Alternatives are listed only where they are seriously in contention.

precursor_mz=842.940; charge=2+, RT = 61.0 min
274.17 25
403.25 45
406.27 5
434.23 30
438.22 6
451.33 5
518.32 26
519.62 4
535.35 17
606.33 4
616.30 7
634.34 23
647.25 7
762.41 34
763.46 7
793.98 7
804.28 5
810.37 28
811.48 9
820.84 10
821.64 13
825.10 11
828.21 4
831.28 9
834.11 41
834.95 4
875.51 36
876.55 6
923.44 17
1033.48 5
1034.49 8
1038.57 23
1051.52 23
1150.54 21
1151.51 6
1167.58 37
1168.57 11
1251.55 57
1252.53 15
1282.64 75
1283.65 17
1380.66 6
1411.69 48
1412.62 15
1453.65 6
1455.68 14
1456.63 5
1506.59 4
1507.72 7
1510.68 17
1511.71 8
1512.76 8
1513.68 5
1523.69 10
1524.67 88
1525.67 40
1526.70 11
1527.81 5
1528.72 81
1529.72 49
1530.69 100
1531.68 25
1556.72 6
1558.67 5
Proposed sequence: [TMTpro]-ETVQLYEDEVR
Confidence: very strong
Molecular formula: C67[13C]7H118N16[15N]2O26
Backbone bonds with an ion: 10 of 10
Protein match: Synemin (SYNM, O15061)
Location: 197-207
Organism: Homo sapiens
Observed mass: 1683.865 Da
Fragment ions: 274.17 y2; 403.25 y3; 406.27 a1; 434.23 b1; 518.32 y4; 535.35 b2; 606.33 a3; 616.30 b3-H2O; 634.34 b3; 647.25 y5; 762.41 b4; 763.46 b4 isotope; 810.37 y6; 811.48 y6 isotope; 834.11 prec-H2O++; 875.51 b5; 876.55 b5 isotope; 923.44 y7; 1033.48 y8-H2O; 1034.49 y8-NH3; 1038.57 b6; 1051.52 y8; 1150.54 y9; 1151.51 y9 isotope; 1167.58 b7; 1168.57 b7 isotope; 1251.55 y10; 1252.53 y10 isotope; 1282.64 b8; 1283.65 b8 isotope; 1411.69 b9; 1412.62 b9 isotope; 1510.68 b10; 1511.71 b10 isotope

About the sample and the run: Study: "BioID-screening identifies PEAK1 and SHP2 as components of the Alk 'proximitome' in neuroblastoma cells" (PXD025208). Taxonomy: Homo sapiens. Conditions of this sample: strain: neuroblastoma cell line expressing inducible ALK-BirA*; material: cells; extract: streptavidin pull-down of biotinylated proteins. For digestion, trypsin was used. The peptide ions were fragmented by CID; the mass spectrometer was Orbitrap Fusion Lumos. The fragment scans are low resolution (about ±0.5 m/z).